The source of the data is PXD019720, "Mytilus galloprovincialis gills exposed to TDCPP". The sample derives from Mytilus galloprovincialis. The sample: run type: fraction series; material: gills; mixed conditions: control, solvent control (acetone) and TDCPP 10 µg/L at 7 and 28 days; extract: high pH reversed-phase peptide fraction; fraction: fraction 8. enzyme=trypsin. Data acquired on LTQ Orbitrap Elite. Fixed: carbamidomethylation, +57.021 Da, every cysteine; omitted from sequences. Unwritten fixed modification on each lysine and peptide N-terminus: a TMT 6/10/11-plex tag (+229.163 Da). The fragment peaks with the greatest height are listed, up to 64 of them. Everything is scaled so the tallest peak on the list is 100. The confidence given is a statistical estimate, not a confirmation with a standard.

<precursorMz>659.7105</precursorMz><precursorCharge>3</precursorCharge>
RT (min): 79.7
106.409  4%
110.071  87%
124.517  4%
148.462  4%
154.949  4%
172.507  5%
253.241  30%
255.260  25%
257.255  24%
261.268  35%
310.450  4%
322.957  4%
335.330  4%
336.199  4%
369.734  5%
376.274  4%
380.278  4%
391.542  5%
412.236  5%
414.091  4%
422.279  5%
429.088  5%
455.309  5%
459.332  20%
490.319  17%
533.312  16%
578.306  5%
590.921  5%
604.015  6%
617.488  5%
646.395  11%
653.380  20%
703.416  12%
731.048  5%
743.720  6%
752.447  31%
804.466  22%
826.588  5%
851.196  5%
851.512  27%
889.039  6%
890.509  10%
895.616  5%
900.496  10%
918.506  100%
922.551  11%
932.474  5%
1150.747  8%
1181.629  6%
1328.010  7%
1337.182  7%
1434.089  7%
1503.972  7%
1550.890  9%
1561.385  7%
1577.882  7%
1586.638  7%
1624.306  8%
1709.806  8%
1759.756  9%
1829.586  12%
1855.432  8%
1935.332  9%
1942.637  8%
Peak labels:
ion	m/z
y1	376.274
y2	490.319
y3	653.380
y4	752.447
y5	851.512
y6	922.551
b3	533.312
b4	646.395
b5	703.416
b6	804.466
b7	918.506
b7-H2O	900.496
a7	890.509
imm(H)	110.071
Proposed peptides:
  TTTLGTNHAVVYNK (confidence 0.99)
Mods: only the fixed ones
Monoisotopic mass: 1976.1097 Da
Precursor mass error: +0.0 ppm
Bonds covered: 11 of 13
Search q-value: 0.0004
Measured neutral mass: 1976.110 Da
Residues whose order the peaks leave open: T1-T3